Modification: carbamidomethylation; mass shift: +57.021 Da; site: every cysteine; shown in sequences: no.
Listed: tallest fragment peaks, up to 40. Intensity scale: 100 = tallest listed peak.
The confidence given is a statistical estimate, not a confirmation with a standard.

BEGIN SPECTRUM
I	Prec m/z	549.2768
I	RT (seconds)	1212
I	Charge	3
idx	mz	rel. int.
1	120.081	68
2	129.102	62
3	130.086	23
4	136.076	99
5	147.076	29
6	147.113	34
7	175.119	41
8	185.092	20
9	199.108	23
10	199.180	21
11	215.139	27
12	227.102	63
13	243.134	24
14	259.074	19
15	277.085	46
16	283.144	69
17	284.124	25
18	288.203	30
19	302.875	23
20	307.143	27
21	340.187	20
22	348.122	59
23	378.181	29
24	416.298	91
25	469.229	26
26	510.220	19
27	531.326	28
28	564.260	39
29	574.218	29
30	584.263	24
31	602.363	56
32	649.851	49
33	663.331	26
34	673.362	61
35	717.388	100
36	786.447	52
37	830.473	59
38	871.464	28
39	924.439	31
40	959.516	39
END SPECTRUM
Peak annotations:
y1	147.113
y3	416.298
y4	531.326
y5	602.363
y6	717.388
y7	830.473
y8	959.516
y11^2	649.851
b2	277.085
b3	348.122
b5	574.218
y1-H2O	129.102
y1-NH3	130.086
b2-H2O	259.074
b3-CH4SO	284.124
b5-CH4SO	510.220
internal-PEI	340.187
internal-PEIE	469.229
Sequences that fit:
- M(ox)EAPEIELDADLRK	99%
PTMs: oxidation on M1
Chemical formula: C69H116N18O26S
Bond coverage: 10 of 13
Protein's organism: Mus musculus
Residues whose order the peaks leave open: M1-E2, P4-E5, L12-R13
Likely also present: SSGGFVWACK (2+, m/z 549.75): y2 307.143, y3 378.181, y4 564.260, y5 663.331, y8 924.439

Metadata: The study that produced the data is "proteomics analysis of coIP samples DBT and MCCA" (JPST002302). The sample analysed here came from Mus musculus. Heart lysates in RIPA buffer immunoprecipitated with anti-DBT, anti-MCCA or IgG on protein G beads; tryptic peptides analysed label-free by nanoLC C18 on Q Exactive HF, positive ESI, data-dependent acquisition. Sample conditions: treatment: IgG control pull-down. Proteins were cut into peptides with trypsin. Precursor fragmentation: HCD.